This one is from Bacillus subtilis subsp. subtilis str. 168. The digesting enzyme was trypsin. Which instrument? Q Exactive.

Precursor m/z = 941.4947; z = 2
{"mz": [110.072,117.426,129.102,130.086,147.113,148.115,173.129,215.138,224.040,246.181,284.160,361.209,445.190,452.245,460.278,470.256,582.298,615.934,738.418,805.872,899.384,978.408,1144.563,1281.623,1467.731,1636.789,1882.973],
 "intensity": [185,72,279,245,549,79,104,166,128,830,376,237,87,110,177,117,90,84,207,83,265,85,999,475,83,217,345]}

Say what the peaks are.
147.113 -> y1, 246.181 -> y2, 361.209 -> y3, 460.278 -> y4, 1144.563 -> y10, 1281.623 -> y11, 1467.731 -> y13, 215.138 -> b2, 738.418 -> b7, 1636.789 -> b15, 129.102 -> y1-H2O, 130.086 -> y1-NH3, 284.160 -> b3-H2O, 445.190 -> int SEEV, 110.072 -> imm. H, 148.115 -> y1 M+1

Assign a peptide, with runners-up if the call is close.
LTSISVHPELSEEVDVK
ID confidence: 0.99
Competing matches: -

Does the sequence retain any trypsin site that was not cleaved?
Missed sites: 0.

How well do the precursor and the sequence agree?
Computed m/z 941.4938, giving +0.9 ppm error.